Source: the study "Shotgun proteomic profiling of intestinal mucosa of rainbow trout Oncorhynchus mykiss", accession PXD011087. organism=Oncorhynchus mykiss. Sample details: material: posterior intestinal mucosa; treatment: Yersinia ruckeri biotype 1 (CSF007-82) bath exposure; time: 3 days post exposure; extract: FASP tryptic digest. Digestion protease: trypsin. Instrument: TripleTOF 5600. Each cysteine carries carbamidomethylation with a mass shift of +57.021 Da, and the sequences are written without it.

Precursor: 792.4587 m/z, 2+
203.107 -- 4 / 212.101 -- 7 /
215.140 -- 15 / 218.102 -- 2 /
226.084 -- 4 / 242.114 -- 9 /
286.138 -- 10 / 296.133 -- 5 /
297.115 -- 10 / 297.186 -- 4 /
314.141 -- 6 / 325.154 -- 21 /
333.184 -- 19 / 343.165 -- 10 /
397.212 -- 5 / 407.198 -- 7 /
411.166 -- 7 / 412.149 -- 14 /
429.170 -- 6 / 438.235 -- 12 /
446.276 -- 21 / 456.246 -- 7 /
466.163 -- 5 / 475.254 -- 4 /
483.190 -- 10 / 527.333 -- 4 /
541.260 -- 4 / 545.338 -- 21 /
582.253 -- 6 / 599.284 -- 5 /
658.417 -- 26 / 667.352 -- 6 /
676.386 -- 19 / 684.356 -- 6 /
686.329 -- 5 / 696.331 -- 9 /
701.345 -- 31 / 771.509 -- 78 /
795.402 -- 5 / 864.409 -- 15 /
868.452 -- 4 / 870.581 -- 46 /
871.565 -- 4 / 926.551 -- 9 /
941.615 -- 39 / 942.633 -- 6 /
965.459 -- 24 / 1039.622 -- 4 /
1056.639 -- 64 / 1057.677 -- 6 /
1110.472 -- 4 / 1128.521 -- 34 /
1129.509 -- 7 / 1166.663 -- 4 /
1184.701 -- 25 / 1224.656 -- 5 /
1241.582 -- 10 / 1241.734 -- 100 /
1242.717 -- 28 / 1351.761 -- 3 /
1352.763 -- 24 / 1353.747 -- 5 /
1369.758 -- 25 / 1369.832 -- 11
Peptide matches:
1. TIQGQDAVIIVLGTR (prob. 99%)
PTMs: none
Matched intensity: 59%
Order not fixed by the main ion series: T1-I2, G13-R15
Peak assignments:
m/z 215.140: b(2)
m/z 286.138: int(DAV)
m/z 333.184: y(3)
m/z 429.170: int(QGQD)
m/z 446.276: y(4)
m/z 527.333: y(5)-H2O
m/z 545.338: y(5)
m/z 658.417: y(6)
m/z 676.386: y(13)-H2O^2
m/z 696.331: b(7)-H2O
m/z 771.509: y(7)
m/z 795.402: b(8)-H2O
m/z 870.581: y(8)
m/z 941.615: y(9)
m/z 1039.622: y(10)-NH3
m/z 1056.639: y(10)
m/z 1184.701: y(11)
m/z 1241.734: y(12)
m/z 1351.761: y(13)-H2O
m/z 1352.763: y(13)-NH3
m/z 1369.758: y(13)